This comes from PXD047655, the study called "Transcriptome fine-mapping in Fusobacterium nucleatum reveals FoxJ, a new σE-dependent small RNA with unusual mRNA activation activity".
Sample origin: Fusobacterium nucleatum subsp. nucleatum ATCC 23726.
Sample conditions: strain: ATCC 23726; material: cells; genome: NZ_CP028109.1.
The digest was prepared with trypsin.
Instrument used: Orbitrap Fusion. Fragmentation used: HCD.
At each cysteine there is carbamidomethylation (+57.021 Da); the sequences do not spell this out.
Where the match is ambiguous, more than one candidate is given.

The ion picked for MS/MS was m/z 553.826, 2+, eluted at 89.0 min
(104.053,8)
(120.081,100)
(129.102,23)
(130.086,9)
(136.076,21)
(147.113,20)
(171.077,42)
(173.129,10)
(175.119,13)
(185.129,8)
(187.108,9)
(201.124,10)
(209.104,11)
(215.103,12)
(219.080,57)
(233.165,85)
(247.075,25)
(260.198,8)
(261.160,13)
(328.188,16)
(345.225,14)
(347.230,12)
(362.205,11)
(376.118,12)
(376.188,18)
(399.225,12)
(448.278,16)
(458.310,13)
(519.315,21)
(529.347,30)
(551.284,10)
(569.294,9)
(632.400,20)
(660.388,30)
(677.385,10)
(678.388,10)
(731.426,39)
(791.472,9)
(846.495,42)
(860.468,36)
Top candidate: FIDVIATSIK, 0.99
Monoisotopic mass: 1105.6383 Da
Share of listed intensity explained: 53%
Bonds covered: 8 of 9
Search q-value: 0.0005
Protein match: Pyridine nucleotide-disulfide oxidoreductase (cdr, D5REX5)
Location: 402-411
Observed mass: 1105.637 Da
Order taken from the database: F1-I2
What each peak is: immonium F 120.08; a2 233.17; y8 846.50; y1-H2O 129.10; y5 519.32; y6 632.40; y1 147.11; b3 376.19; y4 448.28; internal IDV 328.19; b2 261.16; y3 347.23; internal DV 215.10; internal DVIA 399.23; internal SI-CO 173.13; internal SI 201.12; internal DV-CO 187.11; y1-NH3 130.09; y2 260.20; internal IA 185.13